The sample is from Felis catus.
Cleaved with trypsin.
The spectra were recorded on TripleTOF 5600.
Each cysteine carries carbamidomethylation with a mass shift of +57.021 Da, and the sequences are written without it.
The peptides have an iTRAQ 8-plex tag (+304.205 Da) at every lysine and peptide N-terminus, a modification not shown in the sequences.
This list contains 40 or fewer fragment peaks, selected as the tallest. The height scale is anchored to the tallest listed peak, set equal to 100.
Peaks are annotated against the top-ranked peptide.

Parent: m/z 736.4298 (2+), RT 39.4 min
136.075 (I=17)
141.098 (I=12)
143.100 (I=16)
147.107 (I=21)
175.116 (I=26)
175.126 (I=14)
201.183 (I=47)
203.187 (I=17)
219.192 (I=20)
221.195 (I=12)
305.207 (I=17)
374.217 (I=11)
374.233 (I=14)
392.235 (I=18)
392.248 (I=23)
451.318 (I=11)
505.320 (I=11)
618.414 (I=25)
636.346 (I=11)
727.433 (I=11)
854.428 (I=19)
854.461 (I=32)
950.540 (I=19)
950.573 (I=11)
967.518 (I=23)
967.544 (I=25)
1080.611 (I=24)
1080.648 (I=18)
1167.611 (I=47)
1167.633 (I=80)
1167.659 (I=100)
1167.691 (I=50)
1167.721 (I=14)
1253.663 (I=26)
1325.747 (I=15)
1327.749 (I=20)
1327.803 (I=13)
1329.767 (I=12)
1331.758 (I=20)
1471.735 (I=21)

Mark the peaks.
m/z 175.12: y1 +R
m/z 636.35: y5
m/z 854.46: y7 +FA
m/z 967.54: y8 +I
m/z 1080.61: y9 +I
m/z 392.25: b1 +S
m/z 505.32: b2 +I
m/z 618.41: b3 +I
m/z 950.57: b6 +FAN
m/z 727.43: precursor-H2O^2
m/z 136.08: Imm-Y

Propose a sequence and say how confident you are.
SIIFANYIAR (99%)